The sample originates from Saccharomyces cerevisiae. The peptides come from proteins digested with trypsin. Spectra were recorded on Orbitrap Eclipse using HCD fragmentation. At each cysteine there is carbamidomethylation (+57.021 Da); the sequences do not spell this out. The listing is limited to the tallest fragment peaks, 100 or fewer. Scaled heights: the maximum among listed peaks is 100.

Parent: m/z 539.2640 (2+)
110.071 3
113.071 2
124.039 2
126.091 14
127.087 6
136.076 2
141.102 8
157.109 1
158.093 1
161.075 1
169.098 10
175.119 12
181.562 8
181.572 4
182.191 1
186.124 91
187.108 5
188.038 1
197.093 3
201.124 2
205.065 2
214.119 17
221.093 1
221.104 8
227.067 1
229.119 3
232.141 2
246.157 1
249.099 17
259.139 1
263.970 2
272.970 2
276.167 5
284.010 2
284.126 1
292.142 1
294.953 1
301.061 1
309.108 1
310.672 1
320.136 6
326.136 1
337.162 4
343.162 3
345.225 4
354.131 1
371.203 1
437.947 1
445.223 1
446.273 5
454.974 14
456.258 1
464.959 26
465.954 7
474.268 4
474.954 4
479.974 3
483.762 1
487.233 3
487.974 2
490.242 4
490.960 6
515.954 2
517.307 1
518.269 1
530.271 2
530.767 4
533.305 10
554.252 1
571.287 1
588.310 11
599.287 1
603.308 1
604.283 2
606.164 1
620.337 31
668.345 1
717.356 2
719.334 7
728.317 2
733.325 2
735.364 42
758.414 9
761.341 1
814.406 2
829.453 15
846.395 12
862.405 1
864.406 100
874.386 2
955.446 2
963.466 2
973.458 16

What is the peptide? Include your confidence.
NVEDSSK(+42.01)TR
Match confidence: 99%
Could also be: nothing close

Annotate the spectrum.
imm. K(ac)-NH3	126.091
y1-H2O	157.109
y1-NH3	158.093
y1	175.119
a2	186.124
b2-NH3	197.093
int(VE-CO)	201.124
b2	214.119
int(VE)	229.119
y2-NH3	259.139
y2	276.167
y5(2+)	310.672
b3-NH3	326.136
b3	343.162
y3	446.273
y4	533.305
y5-NH3	603.308
y5	620.337
y6-H2O	717.356
y6	735.364
y7-H2O	846.395
y7	864.406